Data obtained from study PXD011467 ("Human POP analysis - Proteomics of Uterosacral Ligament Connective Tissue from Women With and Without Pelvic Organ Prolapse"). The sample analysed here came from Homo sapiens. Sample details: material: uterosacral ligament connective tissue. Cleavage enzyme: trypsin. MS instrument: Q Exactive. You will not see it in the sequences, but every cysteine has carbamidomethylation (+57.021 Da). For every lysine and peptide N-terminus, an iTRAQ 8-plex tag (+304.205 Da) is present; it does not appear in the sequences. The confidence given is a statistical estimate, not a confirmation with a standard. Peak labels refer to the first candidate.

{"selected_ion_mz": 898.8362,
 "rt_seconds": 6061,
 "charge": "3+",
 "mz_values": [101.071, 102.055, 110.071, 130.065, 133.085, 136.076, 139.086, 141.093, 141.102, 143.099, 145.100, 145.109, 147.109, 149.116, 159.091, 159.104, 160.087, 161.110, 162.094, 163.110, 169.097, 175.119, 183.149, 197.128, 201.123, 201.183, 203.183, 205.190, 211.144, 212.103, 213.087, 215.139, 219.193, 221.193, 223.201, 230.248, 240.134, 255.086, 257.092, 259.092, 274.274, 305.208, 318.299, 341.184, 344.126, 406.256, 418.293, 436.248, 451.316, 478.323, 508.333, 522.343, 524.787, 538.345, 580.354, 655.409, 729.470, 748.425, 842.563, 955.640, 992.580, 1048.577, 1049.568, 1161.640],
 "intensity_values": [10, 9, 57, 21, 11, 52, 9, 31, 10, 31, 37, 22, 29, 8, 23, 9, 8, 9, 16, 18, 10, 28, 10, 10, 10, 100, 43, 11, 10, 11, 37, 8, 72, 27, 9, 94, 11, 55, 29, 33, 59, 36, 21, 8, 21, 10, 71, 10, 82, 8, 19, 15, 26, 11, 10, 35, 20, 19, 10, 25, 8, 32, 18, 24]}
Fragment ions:
y1 451.316
b1 418.293
Imm-H 110.071
whole tag 305.208
y3 655.409
b7 1048.577
b8 1161.640
Imm-W 159.091
int PDM 344.126
y2 508.333
b4 748.425
Imm-Q 101.071
y6 992.580
Best candidate: ISGWTQALPDMVVSHLFGK [90%]
PTMs: only the fixed ones
Formula: C110[13C]14H196N30[15N]2O32S
Mass error: +1.6 ppm
Bond coverage: 8 of 18
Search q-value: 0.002
From protein: Protein NDRG1 (NDRG1, Q92597)
Position in protein: 180-198
Organism: Homo sapiens
Observed mass: 2693.487 Da
Order not fixed by the main ion series: S2-W4, T5-A7, P9-V13, S14-L16